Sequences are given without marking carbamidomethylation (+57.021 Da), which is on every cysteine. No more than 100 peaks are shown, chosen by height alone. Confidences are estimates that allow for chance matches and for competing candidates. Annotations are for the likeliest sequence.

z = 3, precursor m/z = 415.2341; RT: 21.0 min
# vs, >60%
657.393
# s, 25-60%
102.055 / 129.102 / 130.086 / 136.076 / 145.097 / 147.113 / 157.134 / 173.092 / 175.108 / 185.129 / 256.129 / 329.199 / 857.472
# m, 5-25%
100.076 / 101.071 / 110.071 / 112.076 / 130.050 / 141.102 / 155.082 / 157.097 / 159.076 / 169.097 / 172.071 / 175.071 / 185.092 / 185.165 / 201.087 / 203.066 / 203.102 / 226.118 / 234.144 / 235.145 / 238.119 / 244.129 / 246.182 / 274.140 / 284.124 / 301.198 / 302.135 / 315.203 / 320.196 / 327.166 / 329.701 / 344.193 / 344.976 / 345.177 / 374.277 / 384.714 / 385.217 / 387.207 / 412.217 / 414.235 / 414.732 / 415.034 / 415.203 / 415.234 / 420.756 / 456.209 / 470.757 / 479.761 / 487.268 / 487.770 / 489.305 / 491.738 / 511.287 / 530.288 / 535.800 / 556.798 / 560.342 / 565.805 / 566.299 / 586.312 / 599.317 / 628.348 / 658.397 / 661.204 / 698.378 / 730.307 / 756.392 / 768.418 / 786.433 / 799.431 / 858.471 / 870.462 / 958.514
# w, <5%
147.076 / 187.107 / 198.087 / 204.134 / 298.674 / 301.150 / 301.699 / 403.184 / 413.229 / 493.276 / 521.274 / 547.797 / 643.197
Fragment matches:
657.393,y6
129.102,y1-H2O
130.086,y1-NH3
157.134,a2
329.199,y6^2+
147.113,y1
102.055,imm. E
857.472,y8
185.129,b2
256.129,internal ATT-H2O
658.397,y6 M+1
511.287,internal PADKV
412.217,internal PADK
560.342,y5
786.433,y7
489.305,y4
345.177,internal ATTA
284.124,internal PAD
384.714,y7-H2O^2+
415.234,precursor^3+
530.288,y10^2+
374.277,y3
958.514,y9
479.761,y9^2+
329.701,y6^2+ M+1
858.471,y8 M+1
556.798,y11-H2O^2+
274.140,internal ATT
302.135,internal TAE
565.805,y11^2+
246.182,y2
768.418,y7-H2O
414.235,internal ADKV
320.196,y6-H2O^2+
385.217,y7-H2O^2+ M+1
470.757,y9-H2O^2+
403.184,internal TTAE
Top candidate: IATTAEPADKVK - confident, 99%
Molecular formula: C54H94N14O19
Theoretical neutral mass: 1242.6820 Da
Precursor mass error: -1.2 ppm
Backbone bonds with an ion: 11 of 11
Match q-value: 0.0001
Precursor neutral mass: 1242.680 Da
Order not shown by the fragments: none

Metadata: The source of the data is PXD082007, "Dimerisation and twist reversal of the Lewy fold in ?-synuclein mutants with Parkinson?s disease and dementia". Organism of origin: Homo sapiens. Experimental condition: material: brain; extract: sarkosyl-insoluble fraction; method: label-free LC-MS/MS, Q Exactive Plus. The digesting enzyme was trypsin. These are HCD spectra.